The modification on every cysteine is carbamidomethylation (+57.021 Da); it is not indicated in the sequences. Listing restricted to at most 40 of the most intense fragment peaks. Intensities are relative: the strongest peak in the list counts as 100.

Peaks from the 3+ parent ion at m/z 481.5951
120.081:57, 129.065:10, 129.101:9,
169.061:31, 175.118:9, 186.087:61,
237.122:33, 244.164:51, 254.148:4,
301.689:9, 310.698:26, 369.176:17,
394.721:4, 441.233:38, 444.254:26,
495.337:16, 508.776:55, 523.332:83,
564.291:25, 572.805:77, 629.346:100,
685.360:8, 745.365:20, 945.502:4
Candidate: GQLQEVADRLASR
Conf.: secure, 99%
Molecular formula: C59H103N21O21; Theoretical neutral mass: 1441.7637 Da; Share of listed intensity explained: 51%; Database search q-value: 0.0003; From protein: Serine--tRNA ligase (serS, Q88FT2); Residues: 9-21; Organism: Pseudomonas putida; Neutral mass: 1441.763 Da; Order not shown by the fragments: G1-Q2, A7-D8, R9-S12
Marked peaks:
120.081:57 <n/a>, 129.065:10 <n/a>, 129.101:9 <n/a>,
169.061:31 <b2-17>, 175.118:9 <y1>, 186.087:61 <b2>,
237.122:33 <n/a>, 244.164:51 <n/a>, 254.148:4 <n/a>,
301.689:9 <y5(2+)>, 310.698:26 <n/a>, 369.176:17 <n/a>,
394.721:4 <y7(2+)>, 441.233:38 <n/a>, 444.254:26 <y8(2+)>,
495.337:16 <n/a>, 508.776:55 <y9(2+)>, 523.332:83 <n/a>,
564.291:25 <y10-17(2+)>, 572.805:77 <y10(2+)>, 629.346:100 <y11(2+)>,
685.360:8 <n/a>, 745.365:20 <n/a>, 945.502:4 <n/a>

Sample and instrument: Source organism: Pseudomonas putida KT2440. Cells grown in M9 glucose + casamino acids to mid-log (OD580 ~1.0); whole-cell proteome trypsin digested; label-free LC-MS/MS on Agilent 1200 nanoLC with LTQ Orbitrap XL; MaxQuant/Perseus quantification. Experimental condition: strain: PaW85 (KT2440 isogenic); material: whole cells; genotype: truA deletion; medium: M9 glucose + casamino acids; time: mid-log phase. Protease used: trypsin. The instrument used was LTQ Orbitrap XL.